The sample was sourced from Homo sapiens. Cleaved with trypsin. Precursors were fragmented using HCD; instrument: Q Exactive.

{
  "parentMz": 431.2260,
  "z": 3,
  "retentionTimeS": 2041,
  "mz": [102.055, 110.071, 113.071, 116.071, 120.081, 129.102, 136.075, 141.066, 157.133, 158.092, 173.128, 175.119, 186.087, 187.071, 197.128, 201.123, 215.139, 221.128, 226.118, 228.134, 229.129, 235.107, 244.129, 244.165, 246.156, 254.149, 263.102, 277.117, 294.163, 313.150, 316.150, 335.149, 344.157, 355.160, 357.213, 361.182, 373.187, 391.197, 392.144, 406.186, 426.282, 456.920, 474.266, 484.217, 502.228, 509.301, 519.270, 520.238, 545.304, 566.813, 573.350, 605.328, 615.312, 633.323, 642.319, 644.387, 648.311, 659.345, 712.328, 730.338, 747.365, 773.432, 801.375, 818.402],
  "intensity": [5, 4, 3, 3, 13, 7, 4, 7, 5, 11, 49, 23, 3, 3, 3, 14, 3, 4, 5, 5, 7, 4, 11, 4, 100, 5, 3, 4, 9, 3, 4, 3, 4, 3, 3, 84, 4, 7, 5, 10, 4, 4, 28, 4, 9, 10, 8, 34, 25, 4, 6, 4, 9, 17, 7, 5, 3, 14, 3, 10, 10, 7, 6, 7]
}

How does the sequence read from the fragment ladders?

Given a precursor m/z of 431.2260 and a charge of 3+, the neutral mass equals 1290.656 Da.

y series | from C-terminus | start H2O + H+ (19.018):
y1 175.119: +156.101 = R
y2 246.156: +71.037 = A
y3 361.182: +115.026 = a gap consistent with D
y4 474.266: +113.084 = L/I
y5 545.304: +71.038 = A
y6 659.345: +114.041 = N
What is left from the last y ion to MH+: 632.32 = a gap, not read here

b series, reading in from the N-terminus, initial value a proton (1.007):
b2 244.129: +243.122 = perhaps D + K, or R + S (order unknown)
b3 391.197: +147.068 = F
b4 520.238: +129.041 = E
b5 633.323: +113.085 = L/I
b6 747.365: +114.042 = N
b7 818.402: +71.037 = A

Reading, N- to C-terminus: (243.122 Da)FELNAL(115.026 Da)AR (unresolved stretches are given as masses). L = Leu or Ile.

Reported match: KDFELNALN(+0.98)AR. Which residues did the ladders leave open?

Gap 243.122 -> KD (243.122)
Gap 115.026 -> N(+0.98) (115.027)
Total: 1290.657 Da calculated, 1290.656 Da from the precursor.

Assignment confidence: 0.99
Annotation:
m/z 246.16: y2
m/z 361.18: y3
m/z 520.24: b4
m/z 474.27: y4
m/z 545.30: y5
m/z 175.12: y1
m/z 633.32: b5
m/z 659.35: y6
m/z 120.08: immonium F
m/z 158.09: y1-NH3
m/z 244.13: b2
m/z 747.37: b6
m/z 730.34: b6-NH3
m/z 615.31: b5-H2O
m/z 502.23: b4-H2O
m/z 818.40: b7
m/z 391.20: b3
m/z 642.32: y6-NH3
m/z 229.13: y2-NH3
m/z 801.38: b7-NH3
m/z 102.06: immonium E
m/z 392.14: int(DFE)
m/z 226.12: b2-H2O
m/z 228.13: int(LN)
m/z 605.33: a5
m/z 344.16: y3-NH3
m/z 277.12: int(FE)
m/z 235.11: int(DF-CO)
m/z 373.19: b3-H2O
m/z 187.07: int(N(+0.98)A)
m/z 186.09: int(NA)
m/z 263.10: int(DF)